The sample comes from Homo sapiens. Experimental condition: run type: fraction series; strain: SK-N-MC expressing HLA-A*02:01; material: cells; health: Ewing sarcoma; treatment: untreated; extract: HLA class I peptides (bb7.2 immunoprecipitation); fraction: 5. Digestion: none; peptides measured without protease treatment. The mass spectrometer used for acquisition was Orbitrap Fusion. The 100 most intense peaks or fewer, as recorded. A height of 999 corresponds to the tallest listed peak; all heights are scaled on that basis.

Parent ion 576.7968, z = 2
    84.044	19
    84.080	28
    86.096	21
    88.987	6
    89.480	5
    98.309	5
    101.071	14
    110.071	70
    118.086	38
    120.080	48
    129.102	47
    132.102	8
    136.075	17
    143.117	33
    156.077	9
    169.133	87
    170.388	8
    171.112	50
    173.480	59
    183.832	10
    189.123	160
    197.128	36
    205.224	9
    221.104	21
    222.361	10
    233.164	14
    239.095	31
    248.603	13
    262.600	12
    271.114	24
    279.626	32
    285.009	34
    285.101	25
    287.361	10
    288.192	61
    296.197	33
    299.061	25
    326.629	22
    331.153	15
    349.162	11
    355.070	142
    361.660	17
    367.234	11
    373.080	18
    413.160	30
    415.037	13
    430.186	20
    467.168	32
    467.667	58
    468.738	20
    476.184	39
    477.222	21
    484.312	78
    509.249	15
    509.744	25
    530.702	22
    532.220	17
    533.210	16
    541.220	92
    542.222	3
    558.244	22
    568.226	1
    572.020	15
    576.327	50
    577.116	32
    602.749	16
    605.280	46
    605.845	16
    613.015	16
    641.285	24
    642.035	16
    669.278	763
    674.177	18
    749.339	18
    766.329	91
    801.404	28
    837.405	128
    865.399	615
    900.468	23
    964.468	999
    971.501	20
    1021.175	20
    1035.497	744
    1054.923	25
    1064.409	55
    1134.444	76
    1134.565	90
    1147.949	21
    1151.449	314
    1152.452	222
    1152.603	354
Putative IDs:
1. HM[+15.9949]QQQPVVAV - 99%
Elemental formula: C49H81N15O15S
Mass error: +2.9 ppm
Intensity explained: 65%
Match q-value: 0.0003
Protein match: Intermembrane lipid transfer protein VPS13B (VPS13B, Q7Z7G8)
Species: Homo sapiens
Observed mass: 1151.579 Da
Order not shown by the fragments: H1-M2
Peak assignments:
84.044: immonium Q-NH3
101.071: immonium Q
110.071: immonium H
118.086: y1
169.133: internal-PV-CO
171.112: y2-H2O
189.123: y2
197.128: internal-PV
221.104: b2-CH4SO
285.101: b2
288.192: y3
296.197: internal-PVV
326.629: b5-NH3 2+
349.162: b3-CH4SO
367.234: internal-PVVA
413.160: b3
477.222: b4-CH4SO
484.312: y5
509.249: b9-H2O 2+
509.744: b9-NH3 2+
532.220: internal-M[+15.9949]QQQ
541.220: b4
542.222: b4 isotope
605.280: b5-CH4SO
641.285: a5
669.278: b5
766.329: b6
801.404: b7-CH4SO
837.405: a7
865.399: b7
900.468: b8-CH4SO
964.468: b8
971.501: b9-CH4SO
1035.497: b9